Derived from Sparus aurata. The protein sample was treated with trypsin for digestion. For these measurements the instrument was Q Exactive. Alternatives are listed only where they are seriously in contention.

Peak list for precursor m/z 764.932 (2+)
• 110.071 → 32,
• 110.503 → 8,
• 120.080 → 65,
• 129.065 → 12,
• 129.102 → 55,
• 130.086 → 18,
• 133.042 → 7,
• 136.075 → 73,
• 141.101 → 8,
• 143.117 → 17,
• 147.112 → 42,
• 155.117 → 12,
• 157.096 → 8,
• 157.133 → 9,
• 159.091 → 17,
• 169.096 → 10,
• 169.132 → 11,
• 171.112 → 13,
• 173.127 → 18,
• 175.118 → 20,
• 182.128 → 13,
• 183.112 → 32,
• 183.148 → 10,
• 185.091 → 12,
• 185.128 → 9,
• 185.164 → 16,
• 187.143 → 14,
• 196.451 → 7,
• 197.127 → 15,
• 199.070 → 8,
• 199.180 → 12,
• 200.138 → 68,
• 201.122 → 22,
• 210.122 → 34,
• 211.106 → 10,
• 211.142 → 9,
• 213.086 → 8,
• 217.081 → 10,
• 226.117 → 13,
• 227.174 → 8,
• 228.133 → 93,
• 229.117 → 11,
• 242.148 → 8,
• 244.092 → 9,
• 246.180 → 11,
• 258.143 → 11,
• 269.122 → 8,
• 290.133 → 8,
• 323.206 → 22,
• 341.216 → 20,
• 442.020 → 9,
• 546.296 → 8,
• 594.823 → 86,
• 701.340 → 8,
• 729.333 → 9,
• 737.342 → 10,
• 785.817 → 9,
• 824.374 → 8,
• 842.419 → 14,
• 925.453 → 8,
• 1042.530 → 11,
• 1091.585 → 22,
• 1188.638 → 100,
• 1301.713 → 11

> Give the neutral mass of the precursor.
The neutral mass is 1527.849 Da, from (m/z − 1.00728) × 2.

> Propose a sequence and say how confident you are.
QVIPPFC(+57.02)NLLTVK - high, 99%

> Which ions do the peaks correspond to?
* 120.080 = imm(F)
* 129.102 = y(1)-H2O
* 130.086 = y(1)-NH3
* 133.042 = imm(C(cam))
* 147.112 = y(1)
* 173.127 = TV-CO internal
* 183.112 = TV-H2O internal
* 183.148 = IP-CO internal
* 199.180 = LL-CO internal
* 200.138 = a(2)
* 201.122 = TV internal
* 210.122 = b(2)-H2O
* 211.106 = b(2)-NH3
* 211.142 = IP internal
* 227.174 = LL internal
* 228.133 = b(2)
* 246.180 = y(2)
* 323.206 = b(3)-H2O
* 341.216 = b(3)
* 546.296 = y(9) 2+
* 594.823 = y(10) 2+
* 729.333 = PPFC(+57.02)NL internal
* 842.419 = b(7)
* 1091.585 = y(9)
* 1188.638 = y(10)
* 1301.713 = y(11)

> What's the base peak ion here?
m/z: 1188.638 | Ion: y(10) | Description: the last 10 residues (PPFCNLLTVK), charge 1+

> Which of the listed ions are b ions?
b2, b3 and b7.

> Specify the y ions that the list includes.
y1, y2, y9, y10 and y11.

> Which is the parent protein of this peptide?
Importin subunit alpha (KPNA4, A0A671V1C9), residues 462 to 474.